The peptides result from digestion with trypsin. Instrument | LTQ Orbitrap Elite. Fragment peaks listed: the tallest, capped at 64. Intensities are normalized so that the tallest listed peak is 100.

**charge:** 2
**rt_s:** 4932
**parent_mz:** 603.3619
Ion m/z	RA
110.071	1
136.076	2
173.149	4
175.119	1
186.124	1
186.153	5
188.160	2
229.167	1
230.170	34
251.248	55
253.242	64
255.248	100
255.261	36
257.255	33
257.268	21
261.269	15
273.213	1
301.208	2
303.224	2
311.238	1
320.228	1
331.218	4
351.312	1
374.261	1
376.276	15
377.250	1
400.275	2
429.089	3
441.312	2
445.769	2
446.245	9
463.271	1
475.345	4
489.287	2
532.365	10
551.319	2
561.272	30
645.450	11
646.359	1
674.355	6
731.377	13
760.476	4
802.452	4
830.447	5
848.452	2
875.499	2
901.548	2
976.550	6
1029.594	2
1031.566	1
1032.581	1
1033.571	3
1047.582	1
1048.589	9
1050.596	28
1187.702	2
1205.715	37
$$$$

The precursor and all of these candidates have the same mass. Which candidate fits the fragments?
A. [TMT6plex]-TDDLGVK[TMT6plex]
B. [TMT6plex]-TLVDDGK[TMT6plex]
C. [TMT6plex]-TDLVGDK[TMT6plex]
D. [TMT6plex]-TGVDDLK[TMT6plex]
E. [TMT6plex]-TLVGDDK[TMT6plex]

The peptide is [TMT6plex]-TDDLGVK[TMT6plex] (A). Match counts for b and y ions: 12 for A, 4 for B, 6 for C, 4 for D and 4 for E.

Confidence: high
Annotated peaks:
ion	m/z
whole tag	230.170
a1	303.224
b1	331.218
y1	376.276
b2	446.245
y2	475.345
y3	532.365
b3	561.272
y4	645.450
a4	646.359
b4	674.355
b5	731.377
y5	760.476
a6	802.452
b6	830.447
y6	875.499
precursor	1205.715